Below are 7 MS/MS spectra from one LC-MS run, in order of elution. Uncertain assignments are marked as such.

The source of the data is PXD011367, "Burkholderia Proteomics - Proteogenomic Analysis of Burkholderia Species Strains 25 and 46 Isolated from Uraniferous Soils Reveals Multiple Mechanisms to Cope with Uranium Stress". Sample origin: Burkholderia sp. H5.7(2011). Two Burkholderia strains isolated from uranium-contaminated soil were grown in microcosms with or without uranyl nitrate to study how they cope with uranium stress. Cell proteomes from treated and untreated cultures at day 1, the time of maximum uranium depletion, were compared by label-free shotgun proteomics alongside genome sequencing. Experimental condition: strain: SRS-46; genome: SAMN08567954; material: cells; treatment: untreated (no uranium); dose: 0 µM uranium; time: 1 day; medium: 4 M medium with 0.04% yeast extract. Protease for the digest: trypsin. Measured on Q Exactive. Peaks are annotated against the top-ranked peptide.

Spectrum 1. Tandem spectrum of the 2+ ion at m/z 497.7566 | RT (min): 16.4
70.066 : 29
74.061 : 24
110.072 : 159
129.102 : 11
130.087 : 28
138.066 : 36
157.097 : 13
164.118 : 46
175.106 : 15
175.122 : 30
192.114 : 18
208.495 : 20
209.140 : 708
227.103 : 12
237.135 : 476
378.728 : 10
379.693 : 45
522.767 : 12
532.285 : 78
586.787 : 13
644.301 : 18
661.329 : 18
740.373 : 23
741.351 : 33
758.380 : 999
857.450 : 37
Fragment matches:
ion	m/z
Imm-P	70.066
Imm-H	110.072
y1	175.122
a2	209.140
internal PE	227.103
b2	237.135
y7^2	379.693
y5	532.285
y6-NH3	644.301
y6	661.329
y7-H2O	740.373
y7-NH3	741.351
y7	758.380
y8	857.450
Assignment: HVPEAASQR
Estimated probability: 0.85
Next best: another sequence or form (0.15)
Elemental formula: C41H67N15O14 | Calculated mass: 993.4992 Da | Precursor mass error: -0.5 ppm

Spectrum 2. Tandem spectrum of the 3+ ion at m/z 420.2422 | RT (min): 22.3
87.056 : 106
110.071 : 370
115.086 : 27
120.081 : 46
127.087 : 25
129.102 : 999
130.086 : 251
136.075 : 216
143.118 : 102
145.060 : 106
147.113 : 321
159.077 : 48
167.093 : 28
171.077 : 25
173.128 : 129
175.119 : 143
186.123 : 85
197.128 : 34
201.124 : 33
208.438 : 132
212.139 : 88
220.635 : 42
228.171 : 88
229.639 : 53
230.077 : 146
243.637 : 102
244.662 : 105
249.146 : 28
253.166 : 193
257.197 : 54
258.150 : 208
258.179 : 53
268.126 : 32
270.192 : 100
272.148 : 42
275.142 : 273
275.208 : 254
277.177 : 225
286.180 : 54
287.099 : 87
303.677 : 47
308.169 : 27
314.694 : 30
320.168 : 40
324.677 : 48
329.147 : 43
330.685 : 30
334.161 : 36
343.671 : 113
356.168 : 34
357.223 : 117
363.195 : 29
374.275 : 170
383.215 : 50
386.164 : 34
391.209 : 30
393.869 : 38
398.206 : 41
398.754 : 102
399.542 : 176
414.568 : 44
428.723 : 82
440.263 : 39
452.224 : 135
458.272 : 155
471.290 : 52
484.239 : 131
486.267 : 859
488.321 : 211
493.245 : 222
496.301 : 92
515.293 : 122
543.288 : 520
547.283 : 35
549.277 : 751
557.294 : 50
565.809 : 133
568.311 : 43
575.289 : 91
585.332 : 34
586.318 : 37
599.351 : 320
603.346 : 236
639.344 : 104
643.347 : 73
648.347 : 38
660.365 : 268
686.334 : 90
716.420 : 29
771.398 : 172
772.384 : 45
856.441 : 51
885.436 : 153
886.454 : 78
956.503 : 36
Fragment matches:
ion	m/z
Imm-N	87.056
b2-NH3^2	127.087
y1-H2O	129.102
y1-NH3	130.086
y1	147.113
y4^2	244.662
b2-NH3	253.166
y2-H2O	257.197
y2-NH3	258.179
b2	270.192
b4^2	272.148
y2	275.208
internal DNV	329.147
b3	357.223
y3	374.275
prec-NH3^3	414.568
y4-NH3	471.290
y4	488.321
a4	515.293
b4	543.288
y5-H2O	585.332
y5-NH3	586.318
y5	603.346
b5-NH3	639.344
b6	771.398
b7	885.436
Assignment: LRSE[Carbamidomethyl]IDNVKK
Estimated probability: 0.40
Next best: LRSEID[Carbamidomethyl]NVKK (0.35); another sequence or form (0.25)

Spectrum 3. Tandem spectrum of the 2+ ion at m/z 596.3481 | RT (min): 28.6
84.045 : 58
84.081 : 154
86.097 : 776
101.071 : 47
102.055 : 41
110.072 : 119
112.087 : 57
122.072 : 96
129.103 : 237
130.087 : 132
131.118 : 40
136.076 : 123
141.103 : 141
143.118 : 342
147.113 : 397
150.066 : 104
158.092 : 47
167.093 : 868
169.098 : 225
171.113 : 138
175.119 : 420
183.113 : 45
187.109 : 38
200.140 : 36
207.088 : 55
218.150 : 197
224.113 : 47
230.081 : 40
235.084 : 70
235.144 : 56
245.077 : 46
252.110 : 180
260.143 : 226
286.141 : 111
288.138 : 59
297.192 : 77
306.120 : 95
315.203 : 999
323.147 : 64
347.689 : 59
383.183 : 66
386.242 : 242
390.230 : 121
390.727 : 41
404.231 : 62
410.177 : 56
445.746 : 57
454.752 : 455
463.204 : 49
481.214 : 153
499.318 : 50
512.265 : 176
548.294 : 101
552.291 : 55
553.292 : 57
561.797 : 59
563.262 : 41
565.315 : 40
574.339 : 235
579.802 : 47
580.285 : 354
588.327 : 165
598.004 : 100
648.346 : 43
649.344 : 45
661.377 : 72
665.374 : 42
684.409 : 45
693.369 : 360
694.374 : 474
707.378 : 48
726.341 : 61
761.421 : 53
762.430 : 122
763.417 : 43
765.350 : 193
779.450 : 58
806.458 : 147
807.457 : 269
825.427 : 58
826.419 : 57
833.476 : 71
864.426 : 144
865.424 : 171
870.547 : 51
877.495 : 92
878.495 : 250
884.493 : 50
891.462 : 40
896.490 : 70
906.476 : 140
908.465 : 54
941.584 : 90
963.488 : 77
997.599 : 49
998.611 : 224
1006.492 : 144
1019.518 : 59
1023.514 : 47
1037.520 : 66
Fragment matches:
ion	m/z
Imm-K-NH3	84.081
Imm-L/I	86.097
Imm-H	110.072
y1-H2O	129.103
y1-NH3	130.087
y1	147.113
a1	167.093
y2-H2O	200.140
y2	218.150
a2	224.113
b2	252.110
y3-H2O	297.192
y3	315.203
b3	323.147
y4	386.242
b4	410.177
b5-H2O	463.204
b5	481.214
y5	499.318
a6	552.291
b6	580.285
a7	665.374
b7	693.369
b8	806.458
b9	877.495
y11	997.599
Assignment: H[Carbamidomethyl]GASAVLLAPAK
Estimated probability: 0.60
Next best: [Carbamidomethyl]-HGASAVLLAPAK (0.30)

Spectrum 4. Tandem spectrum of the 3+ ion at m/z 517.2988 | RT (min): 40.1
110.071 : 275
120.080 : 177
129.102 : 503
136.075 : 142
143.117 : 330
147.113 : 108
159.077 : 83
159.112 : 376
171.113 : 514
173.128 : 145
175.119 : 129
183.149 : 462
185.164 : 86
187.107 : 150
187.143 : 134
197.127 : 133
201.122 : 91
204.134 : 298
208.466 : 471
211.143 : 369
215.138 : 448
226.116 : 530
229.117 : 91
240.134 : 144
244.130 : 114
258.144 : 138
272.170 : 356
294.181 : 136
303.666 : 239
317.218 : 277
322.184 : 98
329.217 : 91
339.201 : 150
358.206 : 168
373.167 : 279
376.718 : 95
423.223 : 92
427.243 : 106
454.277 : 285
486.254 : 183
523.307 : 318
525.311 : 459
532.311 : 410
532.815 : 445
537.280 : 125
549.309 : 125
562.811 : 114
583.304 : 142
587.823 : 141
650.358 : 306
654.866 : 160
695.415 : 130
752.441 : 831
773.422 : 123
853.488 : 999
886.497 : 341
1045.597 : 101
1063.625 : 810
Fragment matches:
ion	m/z
Imm-H	110.071
y1-H2O	129.102
a2	143.117
y1	147.113
internal TG	159.077
y3^2	159.112
b2	171.113
internal PL-CO	183.149
y2-NH3	187.107
internal LT-CO	187.143
internal LT-H2O	197.127
internal VE-CO	201.122
y2	204.134
internal PL	211.143
internal LT	215.138
internal GSV-H2O	226.116
internal VE	229.117
b3-H2O	240.134
internal GSV	244.130
b3	258.144
y3	317.218
internal IAH	322.184
b4-H2O	339.201
y8^2	376.718
y9^2	427.243
y4	454.277
b5	486.254
y11-H2O^2	523.307
y5	525.311
y11^2	532.311
y11^2+i	532.815
b6	583.304
y12-H2O^2	587.823
y7	695.415
y8	752.441
y9	853.488
y11	1063.625
Assignment: IGSVEPLTGGIAHLGK with an M+1 precursor
Estimated probability: 0.99
Elemental formula: C69H117N19O21 | Calculated mass: 1547.8671 Da

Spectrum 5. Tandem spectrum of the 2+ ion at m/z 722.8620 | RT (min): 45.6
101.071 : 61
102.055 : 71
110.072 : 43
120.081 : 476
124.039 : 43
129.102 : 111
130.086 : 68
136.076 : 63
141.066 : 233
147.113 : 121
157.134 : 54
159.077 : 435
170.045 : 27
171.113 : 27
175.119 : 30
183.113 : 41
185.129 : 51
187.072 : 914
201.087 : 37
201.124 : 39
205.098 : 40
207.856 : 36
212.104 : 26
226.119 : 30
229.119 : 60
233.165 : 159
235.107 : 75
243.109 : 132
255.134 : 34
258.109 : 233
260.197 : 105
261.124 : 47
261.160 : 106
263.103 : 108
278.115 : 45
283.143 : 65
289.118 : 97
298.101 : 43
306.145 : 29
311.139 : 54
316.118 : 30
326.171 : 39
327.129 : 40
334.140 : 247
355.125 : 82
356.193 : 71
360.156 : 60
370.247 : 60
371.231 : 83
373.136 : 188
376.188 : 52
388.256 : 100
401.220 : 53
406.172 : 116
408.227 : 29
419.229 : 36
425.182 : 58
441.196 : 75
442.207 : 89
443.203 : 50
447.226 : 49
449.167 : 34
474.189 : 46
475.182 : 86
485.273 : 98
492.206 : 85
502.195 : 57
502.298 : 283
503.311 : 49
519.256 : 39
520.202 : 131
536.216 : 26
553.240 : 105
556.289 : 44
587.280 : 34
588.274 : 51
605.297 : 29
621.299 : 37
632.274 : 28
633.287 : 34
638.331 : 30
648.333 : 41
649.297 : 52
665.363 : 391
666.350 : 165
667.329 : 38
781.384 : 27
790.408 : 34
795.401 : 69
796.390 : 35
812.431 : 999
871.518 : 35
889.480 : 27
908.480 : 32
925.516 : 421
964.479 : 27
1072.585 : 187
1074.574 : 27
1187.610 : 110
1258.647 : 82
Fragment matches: nothing assigned
Assignment: not identified

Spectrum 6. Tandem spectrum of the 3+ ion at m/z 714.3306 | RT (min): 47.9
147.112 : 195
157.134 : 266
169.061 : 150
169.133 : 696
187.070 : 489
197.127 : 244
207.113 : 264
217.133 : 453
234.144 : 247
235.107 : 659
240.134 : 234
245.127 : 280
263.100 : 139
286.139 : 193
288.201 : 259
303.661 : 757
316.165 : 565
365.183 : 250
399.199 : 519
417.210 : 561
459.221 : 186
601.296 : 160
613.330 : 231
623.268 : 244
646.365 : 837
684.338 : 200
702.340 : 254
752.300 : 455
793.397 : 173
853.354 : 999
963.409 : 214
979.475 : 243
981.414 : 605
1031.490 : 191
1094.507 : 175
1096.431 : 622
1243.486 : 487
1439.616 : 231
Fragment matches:
ion	m/z
y1	147.112
b2-H2O	169.061
b2	187.070
b3	286.139
internal PFA	316.165
b4-H2O	365.183
internal PFAT	417.210
internal PVFD	459.221
b6	601.296
internal PFATPV	613.330
y5	623.268
b7-H2O	684.338
b7	702.340
y6	752.300
y7	853.354
y9-H2O	963.409
y9	981.414
y10	1096.431
y11	1243.486
y13	1439.616
Assignment: EGVPFATPVFDGATEEE[Methyl]M[Oxidation]GK
Estimated probability: 0.40
Next best: EGVPFATPVFDGATEE[Methyl]EM[Oxidation]GK (0.35); another sequence or form (0.25)

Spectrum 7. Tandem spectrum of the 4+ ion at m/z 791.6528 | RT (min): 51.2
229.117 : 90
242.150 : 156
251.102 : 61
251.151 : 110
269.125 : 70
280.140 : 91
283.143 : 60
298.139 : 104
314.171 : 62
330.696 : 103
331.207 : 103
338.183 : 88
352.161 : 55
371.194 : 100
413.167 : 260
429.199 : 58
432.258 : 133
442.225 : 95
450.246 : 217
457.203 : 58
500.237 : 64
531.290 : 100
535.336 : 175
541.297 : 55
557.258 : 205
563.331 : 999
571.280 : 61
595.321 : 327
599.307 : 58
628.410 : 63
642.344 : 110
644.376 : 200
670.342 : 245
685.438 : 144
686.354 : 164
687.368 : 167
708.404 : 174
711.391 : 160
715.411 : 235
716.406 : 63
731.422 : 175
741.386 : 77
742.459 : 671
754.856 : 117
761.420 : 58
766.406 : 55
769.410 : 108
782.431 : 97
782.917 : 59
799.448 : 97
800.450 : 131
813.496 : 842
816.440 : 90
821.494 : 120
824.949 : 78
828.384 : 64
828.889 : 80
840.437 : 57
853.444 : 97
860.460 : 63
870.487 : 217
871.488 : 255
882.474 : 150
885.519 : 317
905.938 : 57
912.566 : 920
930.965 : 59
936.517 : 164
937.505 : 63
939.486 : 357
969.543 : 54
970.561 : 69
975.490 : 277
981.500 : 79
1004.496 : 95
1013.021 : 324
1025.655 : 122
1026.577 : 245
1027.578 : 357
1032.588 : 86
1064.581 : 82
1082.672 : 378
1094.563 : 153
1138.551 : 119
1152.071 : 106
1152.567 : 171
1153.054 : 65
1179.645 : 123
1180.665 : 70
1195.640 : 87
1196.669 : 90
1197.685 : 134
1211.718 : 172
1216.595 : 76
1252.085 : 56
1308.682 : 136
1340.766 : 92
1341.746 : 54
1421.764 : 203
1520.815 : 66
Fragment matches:
ion	m/z
internal ALG	242.150
b3	280.140
internal PAE	298.139
b7^2	330.696
y3	331.207
internal PAED	413.167
y4	432.258
b5	450.246
internal NDQV	457.203
a6	535.336
b6	563.331
y5	595.321
y6	708.404
y12^2	711.391
b8	731.422
y14-NH3^2	816.440
y7	821.494
y14^2	824.949
b9	860.460
y15^2	882.474
y16-NH3^2	930.965
y8	936.517
y16^2	939.486
b10	975.490
y17-NH3^2	1004.496
y17^2	1013.021
y18^2	1094.563
b11	1138.551
y19^2	1152.071
y19^2+i	1152.567
y10	1179.645
y20^2	1216.595
y11	1308.682
y12	1421.764
y13	1520.815
Assignment: AHALGLPAEDYFNDQVLEDKDLLYTGVR with an M+1 precursor
Estimated probability: 0.99
Elemental formula: C142H216N36O46 | Calculated mass: 3161.5669 Da